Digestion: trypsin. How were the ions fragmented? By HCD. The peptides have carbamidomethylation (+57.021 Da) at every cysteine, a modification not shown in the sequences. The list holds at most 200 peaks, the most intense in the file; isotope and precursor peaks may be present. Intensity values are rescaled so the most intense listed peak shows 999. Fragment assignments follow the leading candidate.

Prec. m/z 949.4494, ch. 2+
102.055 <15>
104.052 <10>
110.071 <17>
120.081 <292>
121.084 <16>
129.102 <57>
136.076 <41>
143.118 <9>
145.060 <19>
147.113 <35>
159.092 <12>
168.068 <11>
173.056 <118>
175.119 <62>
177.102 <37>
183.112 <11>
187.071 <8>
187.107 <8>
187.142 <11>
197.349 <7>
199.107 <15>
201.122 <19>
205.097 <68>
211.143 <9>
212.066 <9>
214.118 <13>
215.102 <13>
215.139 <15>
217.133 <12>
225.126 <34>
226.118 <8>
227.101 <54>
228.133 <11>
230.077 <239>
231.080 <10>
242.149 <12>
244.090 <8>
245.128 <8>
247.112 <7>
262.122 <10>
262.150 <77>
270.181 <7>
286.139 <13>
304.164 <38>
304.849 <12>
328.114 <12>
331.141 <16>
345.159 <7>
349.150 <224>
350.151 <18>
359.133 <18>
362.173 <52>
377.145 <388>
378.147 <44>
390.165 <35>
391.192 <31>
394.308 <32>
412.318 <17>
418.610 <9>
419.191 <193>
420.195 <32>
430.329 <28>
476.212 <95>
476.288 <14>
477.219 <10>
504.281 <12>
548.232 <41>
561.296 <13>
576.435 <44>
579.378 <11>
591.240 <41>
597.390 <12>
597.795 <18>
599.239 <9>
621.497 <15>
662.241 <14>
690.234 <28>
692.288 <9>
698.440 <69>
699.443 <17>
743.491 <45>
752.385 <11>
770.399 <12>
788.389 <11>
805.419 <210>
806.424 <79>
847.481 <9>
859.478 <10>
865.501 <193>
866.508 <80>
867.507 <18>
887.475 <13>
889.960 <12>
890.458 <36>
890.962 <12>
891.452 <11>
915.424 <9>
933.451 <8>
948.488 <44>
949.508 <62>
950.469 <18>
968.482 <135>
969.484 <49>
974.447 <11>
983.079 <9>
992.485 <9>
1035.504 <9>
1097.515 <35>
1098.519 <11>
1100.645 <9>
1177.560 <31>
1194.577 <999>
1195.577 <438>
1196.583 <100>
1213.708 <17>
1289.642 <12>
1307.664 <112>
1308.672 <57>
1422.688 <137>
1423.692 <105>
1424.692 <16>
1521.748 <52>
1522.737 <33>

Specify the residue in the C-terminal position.
R (arginine).

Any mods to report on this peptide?
Yes, modified as follows: carbamylation on the N-terminus.

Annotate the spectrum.
175.119 is y1, 262.150 is y2, 391.192 is y3, 504.281 is y4, 561.296 is y5, 805.419 is y7, 968.482 is y8, 1097.515 is y9, 1194.577 is y10, 597.795 is y10^2, 1307.664 is y11, 1422.688 is y12, 1521.748 is y13, 173.056 is b1, 230.077 is b2, 377.145 is b3, 476.212 is b4, 591.240 is b5, 245.128 is y2-NH3, 788.389 is y7-NH3, 1177.560 is y10-NH3, 1289.642 is y11-H2O, 212.066 is b2-H2O, 359.133 is b3-H2O, 145.060 is a1, 349.150 is a3, 177.102 is int GF-CO, 187.107 is int VD-CO, 199.107 is int PE-CO, 205.097 is int GF, 211.143 is int LP, 215.102 is int VD, 227.101 is int PE, 304.164 is int GFV, 362.173 is int FVD, 390.165 is int PEY, 419.191 is int GFVD, 102.055 is immonium E, 120.081 is immonium F, 136.076 is immonium Y, 121.084 is immonium F M+1, 231.080 is b2 M+1, 350.151 is a3 M+1, 378.147 is b3 M+1, 420.195 is int GFVD M+1, 477.219 is b4 M+1, 806.424 is y7 M+1, 969.484 is y8 M+1, 1098.519 is y9 M+1, 1195.577 is y10 M+1, 1196.583 is y10 M+2, 1308.672 is y11 M+1, 1423.692 is y12 M+1, 1424.692 is y12 M+2

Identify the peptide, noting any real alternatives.
(carb)-EGFVDLPEYPFGLESR (confident, 99%)

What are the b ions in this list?
b1, b2, b3, b4 and b5.